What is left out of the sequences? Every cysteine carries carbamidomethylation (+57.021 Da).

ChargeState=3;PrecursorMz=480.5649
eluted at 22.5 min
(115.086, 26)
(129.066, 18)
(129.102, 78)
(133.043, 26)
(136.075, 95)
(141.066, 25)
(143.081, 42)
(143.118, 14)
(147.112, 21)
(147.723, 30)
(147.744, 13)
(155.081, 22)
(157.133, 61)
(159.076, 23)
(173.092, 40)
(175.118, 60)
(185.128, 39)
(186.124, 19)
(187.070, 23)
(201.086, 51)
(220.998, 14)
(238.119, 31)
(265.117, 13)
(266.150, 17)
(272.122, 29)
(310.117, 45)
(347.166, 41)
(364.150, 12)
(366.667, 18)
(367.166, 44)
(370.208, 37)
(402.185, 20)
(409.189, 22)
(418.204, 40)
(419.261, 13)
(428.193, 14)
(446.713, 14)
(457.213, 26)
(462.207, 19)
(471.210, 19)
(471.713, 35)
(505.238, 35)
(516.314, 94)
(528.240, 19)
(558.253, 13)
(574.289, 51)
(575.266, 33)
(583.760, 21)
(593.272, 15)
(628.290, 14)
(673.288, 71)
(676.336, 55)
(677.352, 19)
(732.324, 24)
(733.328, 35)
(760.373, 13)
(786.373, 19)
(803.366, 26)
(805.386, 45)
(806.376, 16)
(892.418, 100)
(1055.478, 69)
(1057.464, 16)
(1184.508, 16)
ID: IAAEYSECPSGKK
Assignment confidence: secure, 99%
Monoisotopic mass: 1438.6762 Da; Error: -2.3 ppm; Share of listed intensity explained: 41%; Bond coverage: 9 of 12; Source protein: Peptidyl-prolyl cis-trans isomerase (At1g26550, A0A178WE75); Location: 82-94; Protein's organism: Arabidopsis thaliana
Marked peaks: y1-H2O (129.102), Imm-C(cam) (133.043), Imm-Y (136.075), y1 (147.112), a2 (157.133), b2 (185.128), AAE internal (272.122), AEY internal (364.150), PSGK internal (370.208), y4 (419.261), y8^2+ (446.713), y5 (516.314), y9^2+ (528.240), y10-H2O^2+ (583.760), y11^2+ (628.290), y6 (676.336), y7 (805.386), y8 (892.418), y9 (1055.478), y10 (1184.508)

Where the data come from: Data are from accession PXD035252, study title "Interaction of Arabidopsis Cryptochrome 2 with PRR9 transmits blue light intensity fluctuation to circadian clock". Taxon: Arabidopsis thaliana. Sample details: genotype: PRR9:PRR9-GFP transgenic; material: seedlings; treatment: blue light 40 µmol m-2 s-1; time: 5 h blue light from ZT0 (ZT5); medium: MS medium with 3% sucrose; extract: GFP-Trap immunoprecipitation of PRR9-GFP, on-bead trypsin digest. The protein sample was treated with trypsin for digestion. Instrument and fragmentation method: Orbitrap Fusion Lumos, HCD.